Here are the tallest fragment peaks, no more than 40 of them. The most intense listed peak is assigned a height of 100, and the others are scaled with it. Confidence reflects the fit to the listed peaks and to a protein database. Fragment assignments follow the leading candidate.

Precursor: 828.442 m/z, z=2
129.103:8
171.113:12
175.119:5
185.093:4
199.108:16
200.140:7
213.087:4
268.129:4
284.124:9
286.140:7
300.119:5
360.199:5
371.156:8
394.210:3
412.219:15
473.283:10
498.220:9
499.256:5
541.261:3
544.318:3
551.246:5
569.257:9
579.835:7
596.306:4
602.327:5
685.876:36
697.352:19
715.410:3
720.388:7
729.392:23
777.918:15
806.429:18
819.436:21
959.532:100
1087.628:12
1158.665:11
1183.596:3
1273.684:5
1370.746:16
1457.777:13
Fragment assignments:
175.12	y1
360.20	y3
473.28	y4
602.33	y5
715.41	y6
959.53	y8
1087.63	y9
544.32	y9^2+
1158.67	y10
579.84	y10^2+
1273.68	y11
1370.75	y12
685.88	y12^2+
1457.78	y13
729.39	y13^2+
777.92	y14^2+
199.11	b2
286.14	b3
498.22	b5
569.26	b6
697.35	b7
1183.60	b11
720.39	y13-H2O^2+
268.13	b3-H2O
551.25	b6-H2O
171.11	a2
541.26	a6
819.44	prec-H2O^2+
185.09	int(PS)
200.14	int(AK)
213.09	int(PD)
284.12	int(PDA)
300.12	int(SPD)
371.16	int(SPDA)
412.22	int(PDAK)
596.31	int(PSPDAK)
Potential peptides:
1. TPSPDAKPFIEIGQR (99%)
PTMs: none | Monoisotopic mass: 1654.8679 Da | Share of listed intensity explained: 93% | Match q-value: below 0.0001 | From protein: Biotin carboxyl carrier protein of acetyl-CoA carboxylase (accB, A0A6L9JU80) | Position in protein: 94-108 | Order taken from the database: P8-F9, G13-Q14

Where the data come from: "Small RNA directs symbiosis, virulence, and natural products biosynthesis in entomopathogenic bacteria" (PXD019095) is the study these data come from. This one is from Photorhabdus laumondii. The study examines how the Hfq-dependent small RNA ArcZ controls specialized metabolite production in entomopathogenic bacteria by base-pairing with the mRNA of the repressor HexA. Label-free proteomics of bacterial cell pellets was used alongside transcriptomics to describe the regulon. Peptides were generated by digestion with trypsin. Measurements were performed with Q Exactive as the instrument.